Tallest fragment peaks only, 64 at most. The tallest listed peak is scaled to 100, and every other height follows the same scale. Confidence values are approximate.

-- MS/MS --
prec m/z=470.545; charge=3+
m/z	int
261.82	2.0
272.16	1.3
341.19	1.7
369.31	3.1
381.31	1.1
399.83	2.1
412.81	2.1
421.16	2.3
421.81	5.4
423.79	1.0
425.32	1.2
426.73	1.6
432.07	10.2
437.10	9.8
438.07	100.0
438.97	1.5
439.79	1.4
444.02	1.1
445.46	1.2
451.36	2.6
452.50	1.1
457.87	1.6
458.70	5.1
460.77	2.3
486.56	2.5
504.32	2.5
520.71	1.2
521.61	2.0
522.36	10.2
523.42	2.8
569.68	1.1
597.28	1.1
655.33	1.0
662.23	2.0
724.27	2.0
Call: RDS[+79.9663]FSSKPYSR (confidence 90%)
Modifications: phosphorylation on S3
Elemental formula: C57H89N18O22P
Calculated monoisotopic mass: 1408.6136 Da
Bonds covered: 2 of 10
Precursor neutral mass: 1408.613 Da
Explained peaks: 369.31 -> y6 2+; 421.16 -> b3-H2O; 438.07 -> precursor-H3PO4 3+; 504.32 -> y4-H2O; 522.36 -> y4; 523.42 -> y4 isotope; 662.23 -> b6-H3PO4

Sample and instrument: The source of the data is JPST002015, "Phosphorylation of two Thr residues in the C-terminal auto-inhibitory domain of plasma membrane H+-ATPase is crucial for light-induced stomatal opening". Organism(s): Arabidopsis thaliana. The sample: material: guard cell protoplasts; extract: phosphopeptides (HAMMOC enrichment). Protein digestion was performed with trypsin. Instrument = LTQ Orbitrap. Low-resolution MS/MS; allow 0.5 m/z on fragment masses.